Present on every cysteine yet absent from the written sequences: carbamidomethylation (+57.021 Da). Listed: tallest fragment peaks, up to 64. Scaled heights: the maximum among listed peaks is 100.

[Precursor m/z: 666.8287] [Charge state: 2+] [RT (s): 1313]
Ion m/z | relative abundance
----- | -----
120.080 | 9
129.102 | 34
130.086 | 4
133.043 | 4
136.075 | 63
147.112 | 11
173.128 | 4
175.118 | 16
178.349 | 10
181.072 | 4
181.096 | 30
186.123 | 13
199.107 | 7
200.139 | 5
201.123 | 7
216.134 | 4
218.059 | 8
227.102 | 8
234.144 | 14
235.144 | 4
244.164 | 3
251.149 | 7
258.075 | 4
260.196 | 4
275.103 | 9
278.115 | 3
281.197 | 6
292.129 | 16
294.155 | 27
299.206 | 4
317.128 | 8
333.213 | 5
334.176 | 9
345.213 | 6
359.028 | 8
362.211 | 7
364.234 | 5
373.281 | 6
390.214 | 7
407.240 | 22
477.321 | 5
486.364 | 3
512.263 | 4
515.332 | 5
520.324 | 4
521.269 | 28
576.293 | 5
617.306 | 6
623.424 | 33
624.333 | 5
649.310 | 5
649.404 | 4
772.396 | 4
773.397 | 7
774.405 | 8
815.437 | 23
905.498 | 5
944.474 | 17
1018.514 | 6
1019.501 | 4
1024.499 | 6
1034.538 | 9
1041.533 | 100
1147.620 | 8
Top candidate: YQPEGNENIIR
Estimated probability: 0.99
Modified residues: none | Elemental formula: C57H89N17O20 | Precursor error: -3.1 ppm | Cleavages seen: 5 of 10 | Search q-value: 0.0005 | Order not fixed by the main ion series: Y1-Q2, G5-E7, N8-I10
Peak assignments: 136.075 = Imm-Y, 175.118 = y1, 199.107 = int PE-CO, 227.102 = int PE, 275.103 = b2-NH3, 292.129 = b2, 512.263 = y9-H2O(2+), 515.332 = y4, 521.269 = y9(2+), 576.293 = y10-H2O(2+), 815.437 = y7, 944.474 = y8, 1024.499 = y9-NH3, 1041.533 = y9
Apparently also in the isolation window: GKLETESLLQSK [z=2] - 147.112 = y1, 186.123 = b2, 234.144 = y2, 299.206 = b3, 905.498 = y8, 1034.538 = y9, 1147.620 = y10

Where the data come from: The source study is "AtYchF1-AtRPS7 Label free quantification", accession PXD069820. Species: Arabidopsis thaliana. Recorded for this sample: material: whole seedlings; time: 11 days old. Proteolysis: trypsin. The fragmentation method was HCD, and the measurements were made on Orbitrap Fusion Lumos.